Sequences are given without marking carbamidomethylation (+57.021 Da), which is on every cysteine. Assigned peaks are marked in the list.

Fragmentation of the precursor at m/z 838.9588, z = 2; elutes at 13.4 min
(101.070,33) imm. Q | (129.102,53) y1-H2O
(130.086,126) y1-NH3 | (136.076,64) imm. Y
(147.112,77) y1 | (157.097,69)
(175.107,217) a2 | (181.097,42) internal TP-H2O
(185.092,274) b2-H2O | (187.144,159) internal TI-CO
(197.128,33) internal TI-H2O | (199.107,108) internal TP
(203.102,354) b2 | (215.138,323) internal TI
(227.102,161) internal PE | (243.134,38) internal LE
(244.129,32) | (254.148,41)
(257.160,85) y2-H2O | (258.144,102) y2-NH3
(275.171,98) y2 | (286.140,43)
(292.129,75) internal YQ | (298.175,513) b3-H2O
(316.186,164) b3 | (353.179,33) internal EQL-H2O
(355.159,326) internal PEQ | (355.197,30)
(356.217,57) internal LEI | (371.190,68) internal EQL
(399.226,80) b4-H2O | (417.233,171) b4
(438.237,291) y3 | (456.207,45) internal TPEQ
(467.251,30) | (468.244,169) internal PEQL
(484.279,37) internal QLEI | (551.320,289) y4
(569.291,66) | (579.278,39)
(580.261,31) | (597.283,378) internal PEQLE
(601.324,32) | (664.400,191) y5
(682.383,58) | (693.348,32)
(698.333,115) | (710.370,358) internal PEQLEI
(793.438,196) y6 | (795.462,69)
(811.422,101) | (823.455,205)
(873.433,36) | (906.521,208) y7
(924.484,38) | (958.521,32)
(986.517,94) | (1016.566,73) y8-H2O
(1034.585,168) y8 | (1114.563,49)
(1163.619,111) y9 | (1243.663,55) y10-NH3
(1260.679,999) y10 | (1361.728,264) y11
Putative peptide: TTITPEQLEILYQK (99%)
Formula: C76H125N17O25 | Calculated monoisotopic mass: 1675.9033 Da | Error: -0.1 ppm | Bond coverage: 12 of 13 | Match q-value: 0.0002 | Neutral mass: 1675.903 Da | Order not shown by the fragments: none

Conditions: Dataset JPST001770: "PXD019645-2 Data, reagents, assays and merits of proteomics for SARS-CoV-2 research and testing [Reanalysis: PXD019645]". Digestion enzyme: trypsin. Note that the instrument was Orbitrap Fusion Lumos.